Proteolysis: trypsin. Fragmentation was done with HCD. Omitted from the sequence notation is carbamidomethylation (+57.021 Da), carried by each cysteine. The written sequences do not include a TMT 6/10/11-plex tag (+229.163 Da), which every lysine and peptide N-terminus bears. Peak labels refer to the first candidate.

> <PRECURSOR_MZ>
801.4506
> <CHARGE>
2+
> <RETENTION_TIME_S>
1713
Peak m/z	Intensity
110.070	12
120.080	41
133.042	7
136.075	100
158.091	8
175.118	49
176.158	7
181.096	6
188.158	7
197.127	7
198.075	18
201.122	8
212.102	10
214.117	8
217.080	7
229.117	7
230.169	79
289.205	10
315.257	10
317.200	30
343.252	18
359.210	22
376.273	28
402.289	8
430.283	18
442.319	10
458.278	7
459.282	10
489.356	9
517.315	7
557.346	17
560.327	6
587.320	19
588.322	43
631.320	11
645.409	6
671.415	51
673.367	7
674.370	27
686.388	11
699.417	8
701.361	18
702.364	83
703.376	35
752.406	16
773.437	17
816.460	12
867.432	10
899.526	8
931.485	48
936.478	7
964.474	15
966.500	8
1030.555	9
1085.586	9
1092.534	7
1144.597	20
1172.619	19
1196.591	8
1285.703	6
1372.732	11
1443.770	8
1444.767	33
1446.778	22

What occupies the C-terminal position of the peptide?
Arginine, written R.

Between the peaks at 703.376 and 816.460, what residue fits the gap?
Gap of 113.084 observed, consistent with residue mass 113.084 for leucine or isoleucine (L/I).

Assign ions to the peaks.
175.118 [y1 +R], 671.415 [y6], 899.526 [y8 +ID], 1085.586 [y10 +GE], 1172.619 [y11 +S], 1285.703 [y12 +I], 317.200 [b1 +S], 430.283 [b2 +I], 517.315 [b3 +S], 703.376 [b5 +GE], 816.460 [b6 +I], 931.485 [b7 +D], 1030.555 [b8 +V], 1144.597 [b9 +N], 158.091 [y1-17], 289.205 [a1], 402.289 [a2], 230.169 [whole tag]

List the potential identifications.
1) SISGEIDVNVIAR - near certain

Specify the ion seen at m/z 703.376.
That's b5 at m/z 703.376, in other words the first 5 residues (SISGE), charge 1+.

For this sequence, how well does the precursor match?
Expected m/z 801.4566; deviation -7.5 ppm.

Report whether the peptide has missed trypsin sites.
None.

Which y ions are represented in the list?
y1, y6, y8, y10, y11 and y12.